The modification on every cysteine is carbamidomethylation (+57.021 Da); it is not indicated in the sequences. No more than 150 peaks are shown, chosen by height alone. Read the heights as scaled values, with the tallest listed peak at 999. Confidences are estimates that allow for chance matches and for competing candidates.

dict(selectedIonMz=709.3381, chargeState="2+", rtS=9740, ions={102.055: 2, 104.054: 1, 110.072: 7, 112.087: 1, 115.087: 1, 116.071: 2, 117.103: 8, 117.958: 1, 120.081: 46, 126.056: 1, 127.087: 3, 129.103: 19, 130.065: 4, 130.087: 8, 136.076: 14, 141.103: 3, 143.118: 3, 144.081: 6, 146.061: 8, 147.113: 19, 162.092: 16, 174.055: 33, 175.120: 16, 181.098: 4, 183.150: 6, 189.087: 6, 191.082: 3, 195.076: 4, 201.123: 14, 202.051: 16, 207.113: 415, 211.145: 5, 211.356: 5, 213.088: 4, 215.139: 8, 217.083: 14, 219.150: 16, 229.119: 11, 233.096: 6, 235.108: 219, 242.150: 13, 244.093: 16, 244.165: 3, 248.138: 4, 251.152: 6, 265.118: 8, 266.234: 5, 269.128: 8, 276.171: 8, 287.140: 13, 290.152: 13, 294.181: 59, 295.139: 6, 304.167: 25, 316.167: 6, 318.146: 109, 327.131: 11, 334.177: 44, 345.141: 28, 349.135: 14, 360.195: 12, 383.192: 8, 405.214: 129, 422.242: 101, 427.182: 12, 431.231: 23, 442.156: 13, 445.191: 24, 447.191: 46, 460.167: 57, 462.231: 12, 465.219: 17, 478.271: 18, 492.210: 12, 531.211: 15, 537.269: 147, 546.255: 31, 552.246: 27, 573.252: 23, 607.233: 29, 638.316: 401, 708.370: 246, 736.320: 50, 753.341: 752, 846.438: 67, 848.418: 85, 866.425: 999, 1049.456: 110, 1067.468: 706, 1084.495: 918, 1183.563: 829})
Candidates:
- SFVW[Dioxidation]LDTDQFK	very likely, 90%
Modified residues: dioxidation on W4; Elemental formula: C66H92N14O21; Theoretical neutral mass: 1416.6561 Da; Precursor error: +3.9 ppm; Matched intensity: 88%; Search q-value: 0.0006; From protein: Protein disulfide-isomerase (BN1205_009420, A0A0F7UU04); Protein positions: 274-284; Species: Toxoplasma gondii
Fragment assignments: 120.081: imm F, 129.103: y1-H2O, 130.087: y1-NH3, 147.113: y1, 189.087: int(DT-CO), 201.123: int(LD-CO), 207.113: a2, 217.083: int(DT), 229.119: int(LD), 235.108: b2, 244.093: int(DQ), 276.171: y2-H2O, 290.152: int(VW[Dioxidation]-CO), 294.181: y2, 316.167: b3-H2O, 318.146: int(VW[Dioxidation]), 327.131: int(TDQ-H2O), 334.177: b3, 345.141: int(TDQ), 405.214: y3-NH3, 422.242: y3, 431.231: int(VW[Dioxidation]L), 445.191: int(LDTD), 447.191: int(W[Dioxidation]LD), 460.167: int(DTDQ), 492.210: int(TDQF), 537.269: y4, 546.255: int(VW[Dioxidation]LD), 552.246: b4, 638.316: y5, 736.320: y6-NH3, 753.341: y6, 848.418: y7-H2O, 866.425: y7, 1067.468: y8-NH3, 1084.495: y8, 1183.563: y9

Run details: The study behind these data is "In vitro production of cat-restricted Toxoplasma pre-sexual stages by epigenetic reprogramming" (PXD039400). The study's record names Homo sapiens and Toxoplasma gondii RH. Sample conditions: strain: RH AP2XII-1 mAID / AP2XI-2 mAID; material: infected human foreskin fibroblast cells; genotype: AP2XII-1 and AP2XI-2 conditional double knockdown (auxin-inducible degron); treatment: indole-3-acetic acid (AP2 depletion); time: 48 h; medium: DMEM with 10% fetal bovine serum. The enzyme used for digestion was trypsin. Data acquired on Q Exactive HF.